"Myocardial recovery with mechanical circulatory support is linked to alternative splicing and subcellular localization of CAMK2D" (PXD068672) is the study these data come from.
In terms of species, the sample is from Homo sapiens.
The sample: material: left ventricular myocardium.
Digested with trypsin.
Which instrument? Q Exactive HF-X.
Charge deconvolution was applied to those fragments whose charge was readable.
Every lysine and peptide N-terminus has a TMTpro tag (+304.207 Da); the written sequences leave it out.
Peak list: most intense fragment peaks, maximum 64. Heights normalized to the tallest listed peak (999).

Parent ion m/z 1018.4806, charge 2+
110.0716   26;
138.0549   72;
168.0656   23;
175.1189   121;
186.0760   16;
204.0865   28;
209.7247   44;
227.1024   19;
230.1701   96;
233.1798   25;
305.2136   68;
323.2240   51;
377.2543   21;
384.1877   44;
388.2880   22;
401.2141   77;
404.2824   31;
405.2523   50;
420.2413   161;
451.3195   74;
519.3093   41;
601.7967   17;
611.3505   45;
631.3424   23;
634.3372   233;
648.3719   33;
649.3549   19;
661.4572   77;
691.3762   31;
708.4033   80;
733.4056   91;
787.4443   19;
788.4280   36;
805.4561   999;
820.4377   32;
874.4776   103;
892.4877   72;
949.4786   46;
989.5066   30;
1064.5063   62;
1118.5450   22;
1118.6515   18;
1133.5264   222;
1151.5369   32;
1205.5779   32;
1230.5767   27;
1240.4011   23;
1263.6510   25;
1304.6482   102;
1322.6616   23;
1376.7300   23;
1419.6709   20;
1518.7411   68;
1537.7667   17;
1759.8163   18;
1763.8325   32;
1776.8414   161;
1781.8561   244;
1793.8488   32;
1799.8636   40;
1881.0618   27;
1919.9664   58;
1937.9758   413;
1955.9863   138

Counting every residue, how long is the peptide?
Peptide length = 15 residues.

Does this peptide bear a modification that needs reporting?
Yes. Modification(s): phosphorylation on S8.

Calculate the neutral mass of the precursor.
The expression (m/z − 1.00728) × 2 evaluates to 2034.947 Da.

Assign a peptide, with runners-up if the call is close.
DVDVSEDS[+79.9663]PPPLPER - 99%

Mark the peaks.
175.1189 y(1) | 227.1024 internal-PE | 305.2136 intact tag | 384.1877 y(3)-NH3 | 401.2141 y(3) | 405.2523 internal-PPPL | 420.2413 b(1) | 519.3093 b(2) | 611.3505 y(5) | 631.3424 internal-PPPLPE | 634.3372 b(3) | 691.3762 y(6)-NH3 | 708.4033 y(6) | 733.4056 b(4) | 787.4443 y(7)-H2O | 788.4280 y(7)-NH3 | 805.4561 y(7) | 820.4377 b(5) | 874.4776 y(8)-H3PO4 | 949.4786 b(6) | 989.5066 y(9)-H3PO4 | 1064.5063 b(7) | 1118.5450 y(10)-H3PO4 | 1133.5264 b(8)-H3PO4 | 1205.5779 y(11)-H3PO4 | 1230.5767 b(9)-H3PO4 | 1304.6482 y(12)-H3PO4 | 1419.6709 y(13)-H3PO4 | 1518.7411 y(14)-H3PO4 | 1537.7667 b(12)-H3PO4

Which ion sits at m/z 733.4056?
The peak at m/z 733.4056 comes from b(4), that is, the first 4 residues (DVDV), charge 1+.

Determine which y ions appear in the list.
y1, y3, y5, y6 and y7.